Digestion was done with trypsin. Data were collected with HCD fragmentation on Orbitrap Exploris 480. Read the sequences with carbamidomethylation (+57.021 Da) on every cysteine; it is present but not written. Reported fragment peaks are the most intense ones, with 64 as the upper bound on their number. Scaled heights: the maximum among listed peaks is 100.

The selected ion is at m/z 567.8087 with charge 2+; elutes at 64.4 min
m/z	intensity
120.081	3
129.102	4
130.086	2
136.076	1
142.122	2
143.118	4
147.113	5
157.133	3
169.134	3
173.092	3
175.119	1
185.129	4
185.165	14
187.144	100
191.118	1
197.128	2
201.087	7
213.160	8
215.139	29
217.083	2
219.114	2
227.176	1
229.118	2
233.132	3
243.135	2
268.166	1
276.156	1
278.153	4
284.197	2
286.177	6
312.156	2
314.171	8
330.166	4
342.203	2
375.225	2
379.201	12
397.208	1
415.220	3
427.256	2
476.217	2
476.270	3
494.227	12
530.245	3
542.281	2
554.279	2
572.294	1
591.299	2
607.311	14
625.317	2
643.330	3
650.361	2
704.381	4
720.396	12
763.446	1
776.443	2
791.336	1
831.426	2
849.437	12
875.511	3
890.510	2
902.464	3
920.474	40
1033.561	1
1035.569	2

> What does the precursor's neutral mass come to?
Subtract 1.00728 from the m/z and multiply the result by 2: 1133.603 Da.

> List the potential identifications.
TLAEIIDTMK, 99%

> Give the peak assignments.
129.102 (y1-H2O), 130.086 (y1-NH3), 147.113 (y1), 157.133 (int LA-CO), 173.092 (int AE-CO), 185.129 (int LA), 187.144 (a2), 197.128 (b2-H2O), 201.087 (int AE), 215.139 (b2), 217.083 (int DT), 227.176 (int II), 229.118 (int ID), 243.135 (int EI), 268.166 (b3-H2O), 278.153 (y2), 286.177 (b3), 312.156 (int IDT-H2O), 314.171 (int LAE), 330.166 (int IDT), 342.203 (int IID), 379.201 (y3), 397.208 (b4-H2O), 415.220 (b4), 427.256 (int LAEI), 476.217 (y4-H2O), 494.227 (y4), 607.311 (y5), 720.396 (y6), 831.426 (y7-H2O), 849.437 (y7), 902.464 (y8-H2O), 920.474 (y8), 1033.561 (y9)
Apparently also in the isolation window: VLAFLDTVEK [z=2] - 213.160 (b2), 276.156 (y2), 284.197 (b3), 375.225 (y3), 476.270 (y4), 591.299 (y5), 704.381 (y6), 1035.569 (y9)